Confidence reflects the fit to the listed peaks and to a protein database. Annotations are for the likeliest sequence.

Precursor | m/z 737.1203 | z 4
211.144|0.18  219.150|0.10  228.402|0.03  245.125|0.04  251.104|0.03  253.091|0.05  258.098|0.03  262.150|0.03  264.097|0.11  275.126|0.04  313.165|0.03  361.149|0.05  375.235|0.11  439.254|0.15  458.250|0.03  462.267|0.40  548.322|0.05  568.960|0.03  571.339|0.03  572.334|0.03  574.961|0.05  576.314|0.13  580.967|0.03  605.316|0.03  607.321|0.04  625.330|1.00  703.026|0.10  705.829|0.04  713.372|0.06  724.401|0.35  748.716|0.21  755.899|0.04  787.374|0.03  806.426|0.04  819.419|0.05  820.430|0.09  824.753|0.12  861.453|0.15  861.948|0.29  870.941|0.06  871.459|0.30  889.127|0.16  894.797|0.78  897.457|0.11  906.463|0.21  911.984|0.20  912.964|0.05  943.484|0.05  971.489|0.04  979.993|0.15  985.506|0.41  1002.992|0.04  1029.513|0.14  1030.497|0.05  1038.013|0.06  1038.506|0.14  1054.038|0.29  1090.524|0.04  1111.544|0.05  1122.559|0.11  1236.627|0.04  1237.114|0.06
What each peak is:
| m/z | ion |
|---|---|
| 262.150 | y_2 +SR |
| 375.235 | y_3 +I |
| 462.267 | y_4 +S |
| 625.330 | y_5 +Y |
| 313.165 | y_5++ |
| 724.401 | y_6 +V |
| 871.459 | y_7 +F |
| 861.453 | y_16++ |
| 911.984 | y_17++ +T |
| 985.506 | y_18++ +F |
| 1054.038 | y_19++ +H |
| 703.026 | y_19+++ |
| 1122.559 | y_20++ +H |
| 748.716 | y_20+++ |
| 1236.627 | y_22++ +LD |
| 824.753 | y_22+++ |
| 894.797 | y_24+++ +PL |
| 264.097 | b_2 +(carb)-GY |
| 361.149 | b_3 +P |
| 1038.013 | b_19++ |
| 1111.544 | b_20++ +F |
| 245.125 | y_2-NH3 |
| 607.321 | y_5-H2O |
| 211.144 | PL internal |
| 251.104 | YS internal |
| 253.091 | DH internal |
| 275.126 | HH internal |
| 439.254 | PLLD internal |
| 576.314 | PLLDH internal |
| 713.372 | PLLDHH internal |
| 861.948 | y_16++ 13C |
| 1038.506 | b_19++ 13C |
Plausible peptides:
  (carb)-GYPLLDHHFTPRPGAAETAFVYSISR | 80%
  something else | 20%
Precursor neutral mass: 2944.452 Da

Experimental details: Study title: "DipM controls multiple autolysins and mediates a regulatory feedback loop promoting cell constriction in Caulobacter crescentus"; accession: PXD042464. Organism(s): Caulobacter vibrioides. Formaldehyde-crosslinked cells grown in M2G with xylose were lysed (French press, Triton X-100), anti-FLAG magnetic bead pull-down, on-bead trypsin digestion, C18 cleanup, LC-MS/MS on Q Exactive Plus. Sample conditions: strain: NA1000 derivative; material: cells; extract: anti-FLAG co-immunoprecipitation after formaldehyde crosslinking. Peptides were produced with trypsin as the protease. Tandem mass spectra were obtained on Q Exactive Plus by means of HCD fragmentation.